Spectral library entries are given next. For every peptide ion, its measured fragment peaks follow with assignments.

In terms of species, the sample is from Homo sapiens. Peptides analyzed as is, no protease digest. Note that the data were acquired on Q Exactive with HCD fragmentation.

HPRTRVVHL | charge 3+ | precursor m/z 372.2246
120.080 7
129.102 17
130.086 2
132.102 37 y1
136.076 4
138.066 4
147.112 4
156.077 4
159.077 6
172.097 6
173.128 11
185.165 3
188.128 3
269.160 7 y2
285.010 6
286.009 11
304.519 2
313.522 4
319.195 80
322.851 3
324.688 12 b5²⁺
328.526 18
334.530 16
355.069 3
356.070 27
356.891 5
358.217 3
360.225 5
366.223 3 prec-H2O³⁺
366.550 17 prec-NH3³⁺
374.222 6 b6²⁺
379.210 3
391.729 3
393.247 3
394.710 6
399.780 3
401.245 7
408.245 6
409.759 42
415.243 8 b7-NH3²⁺
421.754 7
423.264 3
423.756 35 b7²⁺
432.761 15
435.753 3
452.615 2
456.790 6
457.292 14
464.787 6
469.282 2
469.776 10
470.789 3
478.288 60
480.790 18 y8-NH3²⁺
483.280 3 b8-H2O²⁺
483.774 8 b8-NH3²⁺
489.303 46 y8²⁺
492.285 100 b8²⁺
501.291 28
563.268 4
692.421 5
801.484 4
829.479 7 b7-NH3
846.506 4 b7
Match confidence: 0.98

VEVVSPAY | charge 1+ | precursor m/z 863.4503
97.028 2
110.071 1
127.039 1
129.102 3
136.075 1 immonium Y
141.102 7 int. PA-CO
157.097 5 int. SP-CO
159.113 1 int. VS-CO
169.097 34 int. PA
171.149 3 int. VV-CO
182.081 2 y1
185.092 10 int. SP
187.108 7 int. VS
199.144 3 int. VV
201.123 4 a2
226.155 3
229.118 43 b2
253.118 11 y2
256.129 15 int. SPA
268.165 6 int. VVS-H2O
271.128 2
283.165 1
286.176 11 int. VVS
298.140 3
310.175 3
316.150 7
327.202 1
328.186 49 b3
350.171 100 y3
355.197 4 int. VSPA
367.234 2
369.213 1
370.197 6
379.197 3
382.233 2
387.223 3
391.196 1
397.208 18
399.259 6 a4
415.218 23 int. EVVS
419.193 3 y4-H2O
427.255 11 b4
437.203 45 y4
468.282 2
469.265 3
486.292 3 a5
496.275 7 b5-H2O
512.270 1
514.286 10 b5
518.262 2 y5-H2O
536.273 2 y5
565.337 1
566.335 2
583.307 2
593.329 2 b6-H2O
611.340 2 b6
619.363 2
635.341 2 y6
636.369 2
637.374 3
682.376 3 b7
750.389 1
835.478 3
845.454 2
Match confidence: 0.99